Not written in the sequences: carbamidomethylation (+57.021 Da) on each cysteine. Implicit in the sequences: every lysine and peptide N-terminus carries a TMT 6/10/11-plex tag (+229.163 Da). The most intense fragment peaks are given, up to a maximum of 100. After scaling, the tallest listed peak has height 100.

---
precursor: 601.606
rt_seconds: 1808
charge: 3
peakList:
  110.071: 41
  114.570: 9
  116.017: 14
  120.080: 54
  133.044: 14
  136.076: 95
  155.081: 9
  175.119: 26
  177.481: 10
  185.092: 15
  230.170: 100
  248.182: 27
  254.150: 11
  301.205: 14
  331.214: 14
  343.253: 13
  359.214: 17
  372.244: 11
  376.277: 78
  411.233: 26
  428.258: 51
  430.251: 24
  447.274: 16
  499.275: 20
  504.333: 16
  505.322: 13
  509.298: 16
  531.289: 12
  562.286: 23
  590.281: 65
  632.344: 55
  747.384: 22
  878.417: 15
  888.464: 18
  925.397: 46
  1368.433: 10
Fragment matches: {"y1": 175.119, "y3": 331.214, "y4": 428.258, "y6": 632.344, "y7": 747.384, "y8": 878.417, "b1": 359.214, "b2": 430.251, "b3": 590.281, "b6": 925.397, "y4-NH3": 411.233, "a3": 562.286, "internal-PG": 155.081, "internal-PGV": 254.150, "Imm-F": 120.080, "Imm-C(cam)": 133.044, "Imm-Y": 136.076, "cleaved tag": 230.170}
Match: EACYGDMDGFPGVR
Conf.: 99%
Next best: none found
Calculated mass: 1801.7966 Da
Backbone bonds with an ion: 9 of 13
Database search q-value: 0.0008
Protein: Brevican core protein (BCAN, Q96GW7)
Position in protein: 222-235
Measured neutral mass: 1801.796 Da
Stretches of unproven order: Y4-D6, G9-F10, G12-V13

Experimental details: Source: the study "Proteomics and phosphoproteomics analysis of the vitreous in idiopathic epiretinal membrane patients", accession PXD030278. The sample is from Homo sapiens. Sample details: material: vitreous humor. Proteolytic enzyme: trypsin. MS2 spectra: HCD, acquired on Orbitrap Exploris 480.